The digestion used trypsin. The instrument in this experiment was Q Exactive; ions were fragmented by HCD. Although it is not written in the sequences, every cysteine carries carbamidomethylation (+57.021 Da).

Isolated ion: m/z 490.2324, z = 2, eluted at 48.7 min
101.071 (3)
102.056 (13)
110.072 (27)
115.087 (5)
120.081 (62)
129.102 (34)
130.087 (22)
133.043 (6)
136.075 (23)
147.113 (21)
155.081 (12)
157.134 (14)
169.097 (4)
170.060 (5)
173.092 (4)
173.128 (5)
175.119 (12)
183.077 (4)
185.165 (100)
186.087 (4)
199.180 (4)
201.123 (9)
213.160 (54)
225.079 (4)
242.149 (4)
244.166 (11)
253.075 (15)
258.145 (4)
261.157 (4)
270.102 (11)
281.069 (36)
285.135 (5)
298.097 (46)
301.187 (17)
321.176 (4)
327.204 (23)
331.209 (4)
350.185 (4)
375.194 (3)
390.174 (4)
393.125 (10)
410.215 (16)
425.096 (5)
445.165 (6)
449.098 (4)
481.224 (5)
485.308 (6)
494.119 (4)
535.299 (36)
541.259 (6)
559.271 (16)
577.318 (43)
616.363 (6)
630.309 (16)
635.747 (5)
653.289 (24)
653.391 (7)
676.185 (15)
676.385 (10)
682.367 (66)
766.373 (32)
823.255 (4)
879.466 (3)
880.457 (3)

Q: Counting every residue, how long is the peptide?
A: The peptide is 8 residues long.

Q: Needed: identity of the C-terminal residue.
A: The residue is arginine (R).

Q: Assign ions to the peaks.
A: 110.072 is H immonium | 120.081 is F immonium | 133.043 is a1 | 175.119 is y1 | 270.102 is a2 | 298.097 is b2 | 331.209 is y3 | 410.215 is y7++ | 445.165 is b3 | 481.224 is p-H2O++ | 535.299 is y5 | 682.367 is y6

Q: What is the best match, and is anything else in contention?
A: CHFGFVGR, confident, 98%

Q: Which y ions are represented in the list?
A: y1, y3, y5, y6 and y7.

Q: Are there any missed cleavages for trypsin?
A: There are none.